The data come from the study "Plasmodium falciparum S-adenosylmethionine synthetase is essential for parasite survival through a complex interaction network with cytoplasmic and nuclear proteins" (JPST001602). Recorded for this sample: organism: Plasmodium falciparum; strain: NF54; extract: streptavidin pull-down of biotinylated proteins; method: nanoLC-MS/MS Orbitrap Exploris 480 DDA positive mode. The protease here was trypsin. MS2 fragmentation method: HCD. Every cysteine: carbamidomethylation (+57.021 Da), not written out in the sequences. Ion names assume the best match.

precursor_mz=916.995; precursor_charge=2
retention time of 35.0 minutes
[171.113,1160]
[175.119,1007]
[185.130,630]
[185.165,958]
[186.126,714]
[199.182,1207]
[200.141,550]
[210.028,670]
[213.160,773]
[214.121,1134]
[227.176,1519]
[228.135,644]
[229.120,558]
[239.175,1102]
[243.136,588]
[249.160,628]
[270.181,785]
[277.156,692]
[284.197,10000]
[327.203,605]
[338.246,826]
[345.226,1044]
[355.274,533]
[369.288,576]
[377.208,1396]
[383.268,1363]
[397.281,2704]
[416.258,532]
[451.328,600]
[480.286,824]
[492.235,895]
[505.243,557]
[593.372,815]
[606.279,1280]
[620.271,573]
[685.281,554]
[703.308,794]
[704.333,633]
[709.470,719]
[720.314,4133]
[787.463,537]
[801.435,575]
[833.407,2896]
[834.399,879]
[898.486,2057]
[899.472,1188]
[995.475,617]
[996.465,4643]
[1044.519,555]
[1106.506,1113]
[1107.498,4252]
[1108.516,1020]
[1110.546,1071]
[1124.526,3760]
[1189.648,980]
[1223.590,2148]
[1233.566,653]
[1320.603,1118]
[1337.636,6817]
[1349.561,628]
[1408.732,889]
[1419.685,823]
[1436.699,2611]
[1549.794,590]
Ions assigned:
171.113: b2
185.165: int(LV-28)
186.126: int(VN-28)
199.182: int(LI-28)
200.141: int(VQ-28)
213.160: int(LV)
214.121: int(VN)
227.176: int(LI)
228.135: int(VQ)
249.160: int(YI-28)
277.156: int(YI)
284.197: b3
327.203: int(LVN)
369.288: a4
377.208: y3
397.281: b4
492.235: y4
505.243: int(NVQY)
593.372: b6-17
606.279: y5
709.470: b7
720.314: y6
833.407: y7
996.465: y8
1106.506: y9-18
1107.498: y9-17
1124.526: y9
1223.590: y10
1320.603: y11-17
1337.636: y11
1419.685: y12-17
1436.699: y12
1549.794: y13
Sequences that fit:
1. GLILVNVQYINNDTEK, probability 99%
Molecular formula: C81H133N21O27
Theoretical neutral mass: 1831.9680 Da
Explained intensity: 72%
Observed mass: 1831.975 Da